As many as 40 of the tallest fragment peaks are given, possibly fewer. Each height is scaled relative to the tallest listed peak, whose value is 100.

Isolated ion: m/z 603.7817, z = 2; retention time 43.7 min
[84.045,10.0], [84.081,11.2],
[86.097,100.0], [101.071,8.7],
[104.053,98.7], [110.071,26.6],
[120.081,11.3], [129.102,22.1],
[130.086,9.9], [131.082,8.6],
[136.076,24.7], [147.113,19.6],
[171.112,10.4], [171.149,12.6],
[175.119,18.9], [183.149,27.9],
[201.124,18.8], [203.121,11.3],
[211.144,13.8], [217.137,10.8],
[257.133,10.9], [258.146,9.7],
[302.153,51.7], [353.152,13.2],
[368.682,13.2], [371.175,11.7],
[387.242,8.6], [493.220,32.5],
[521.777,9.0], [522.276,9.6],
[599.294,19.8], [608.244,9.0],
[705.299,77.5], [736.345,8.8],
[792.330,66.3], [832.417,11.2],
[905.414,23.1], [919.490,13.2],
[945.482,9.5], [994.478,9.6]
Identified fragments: 175.119: y1 +R, 493.220: y4 +GTC(cam), 608.244: y5 +D, 705.299: y6 +P, 353.152: y6 2+, 792.330: y7 +S, 905.414: y8 +L, 171.112: b2 +LG, 302.153: b3 +M, 201.124: internal LS, 86.097: imm(L/I), 104.053: imm(M)
Assignment: LGMLSPDGTC(cam)R
How sure: almost certain, 99%
Molecular formula: C48H83N15O17S2
Calculated monoisotopic mass: 1205.5533 Da
Precursor error: -3.7 ppm
Cleavages seen: 7 of 10
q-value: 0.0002
From protein: Fatty acid synthase (Fasn, P19096)
Species: Mus musculus
Precursor neutral mass: 1205.549 Da

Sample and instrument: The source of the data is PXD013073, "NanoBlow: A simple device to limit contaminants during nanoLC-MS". The sample analysed here came from Mus musculus. Sample details: material: brain tryptic digest; dose: 100 ng peptide injected. Proteolytic enzyme: trypsin. Measured on Q Exactive (HCD).